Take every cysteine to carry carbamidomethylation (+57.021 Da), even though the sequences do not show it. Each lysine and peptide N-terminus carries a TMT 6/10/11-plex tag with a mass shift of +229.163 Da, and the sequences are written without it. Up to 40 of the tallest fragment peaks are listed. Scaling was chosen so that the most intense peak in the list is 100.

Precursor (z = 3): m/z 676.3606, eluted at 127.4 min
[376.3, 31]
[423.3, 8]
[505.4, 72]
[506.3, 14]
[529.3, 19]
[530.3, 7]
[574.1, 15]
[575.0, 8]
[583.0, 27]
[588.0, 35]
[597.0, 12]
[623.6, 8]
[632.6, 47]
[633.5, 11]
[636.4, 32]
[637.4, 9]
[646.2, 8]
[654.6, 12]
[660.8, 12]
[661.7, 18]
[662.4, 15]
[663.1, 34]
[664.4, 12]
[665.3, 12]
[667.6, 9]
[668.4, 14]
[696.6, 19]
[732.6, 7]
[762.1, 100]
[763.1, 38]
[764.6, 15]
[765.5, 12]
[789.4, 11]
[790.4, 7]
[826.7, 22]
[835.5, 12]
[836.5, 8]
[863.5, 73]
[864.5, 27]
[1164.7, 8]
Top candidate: AFNSTLPTMAQMEK (confidence 0.99)
PTMs: only the fixed ones
Formula: C83[13C]8H149N19[15N]2O26S2
Theoretical neutral mass: 2026.0633 Da
Mass error: -1.6 ppm
Share of listed intensity explained: 66%
Peak assignments: 762.1: b12++ | 863.5: b6+ | 505.4: y2+ | 632.6: b10++ | 588.0: b9-H2O++ | 636.4: y3+ | 376.3: y1+ | 583.0: y8++ | 864.5: b6+ 13C | 826.7: b13++ | 696.6: b11++ | 764.6: y4+ | 506.3: y2+ 13C | 597.0: b9++ | 835.5: y5+ | 637.4: y3+ 13C | 1164.7: y8+ | 623.6: b10-H2O++ | 836.5: y5+ 13C

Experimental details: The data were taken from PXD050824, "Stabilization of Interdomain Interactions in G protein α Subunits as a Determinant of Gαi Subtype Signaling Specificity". Species sampled: Homo sapiens. Proteins were proteolysed with trypsin. Instrument: Orbitrap Fusion, CID. Fragments were measured at unit resolution, so match them within 0.5 m/z.